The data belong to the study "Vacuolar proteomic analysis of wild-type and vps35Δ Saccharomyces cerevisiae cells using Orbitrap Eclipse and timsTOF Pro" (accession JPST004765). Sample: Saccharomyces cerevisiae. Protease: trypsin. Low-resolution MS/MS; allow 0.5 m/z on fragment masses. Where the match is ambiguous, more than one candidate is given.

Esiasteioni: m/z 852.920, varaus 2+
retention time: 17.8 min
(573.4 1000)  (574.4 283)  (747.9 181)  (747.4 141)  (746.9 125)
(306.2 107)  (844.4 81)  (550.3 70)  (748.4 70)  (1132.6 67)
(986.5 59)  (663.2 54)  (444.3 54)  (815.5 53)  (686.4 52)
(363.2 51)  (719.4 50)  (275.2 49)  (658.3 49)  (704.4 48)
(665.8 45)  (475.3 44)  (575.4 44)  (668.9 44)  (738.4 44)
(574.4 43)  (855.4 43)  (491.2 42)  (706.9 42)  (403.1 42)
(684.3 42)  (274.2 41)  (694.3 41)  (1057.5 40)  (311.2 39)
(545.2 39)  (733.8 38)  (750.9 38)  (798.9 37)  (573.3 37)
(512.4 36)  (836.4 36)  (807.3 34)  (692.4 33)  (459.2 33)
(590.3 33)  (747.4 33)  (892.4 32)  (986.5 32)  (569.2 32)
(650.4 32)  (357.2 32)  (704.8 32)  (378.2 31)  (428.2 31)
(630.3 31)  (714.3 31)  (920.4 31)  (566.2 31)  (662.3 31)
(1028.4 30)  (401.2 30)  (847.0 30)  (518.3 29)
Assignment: VIFDDEGNEIPLESK (strong, 90%)
Elemental formula: C75H117N17O28 | Matched intensity: 37% | Backbone bonds with an ion: 8 of 14 | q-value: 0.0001 | Precursor neutral mass: 1703.825 Da
Assigned peaks:
(573.4 1000)(y(5))  (574.4 283)(?)  (747.9 181)(?)  (747.4 141)(?)  (746.9 125)(y(13) 2+)
(306.2 107)(?)  (844.4 81)(?)  (550.3 70)(?)  (748.4 70)(?)  (1132.6 67)(b(10))
(986.5 59)(y(9))  (663.2 54)(?)  (444.3 54)(?)  (815.5 53)(y(7))  (686.4 52)(y(6))
(363.2 51)(y(3))  (719.4 50)(b(6))  (275.2 49)(?)  (658.3 49)(?)  (704.4 48)(?)
(665.8 45)(?)  (475.3 44)(b(4))  (575.4 44)(?)  (668.9 44)(?)  (738.4 44)(?)
(574.4 43)(y(5) isotope)  (855.4 43)(?)  (491.2 42)(?)  (706.9 42)(?)  (403.1 42)(?)
(684.3 42)(?)  (274.2 41)(?)  (694.3 41)(?)  (1057.5 40)(?)  (311.2 39)(?)
(545.2 39)(?)  (733.8 38)(?)  (750.9 38)(?)  (798.9 37)(?)  (573.3 37)(?)
(512.4 36)(?)  (836.4 36)(?)  (807.3 34)(?)  (692.4 33)(?)  (459.2 33)(?)
(590.3 33)(b(5))  (747.4 33)(?)  (892.4 32)(?)  (986.5 32)(?)  (569.2 32)(?)
(650.4 32)(?)  (357.2 32)(?)  (704.8 32)(?)  (378.2 31)(?)  (428.2 31)(?)
(630.3 31)(?)  (714.3 31)(?)  (920.4 31)(?)  (566.2 31)(?)  (662.3 31)(?)
(1028.4 30)(?)  (401.2 30)(?)  (847.0 30)(?)  (518.3 29)(?)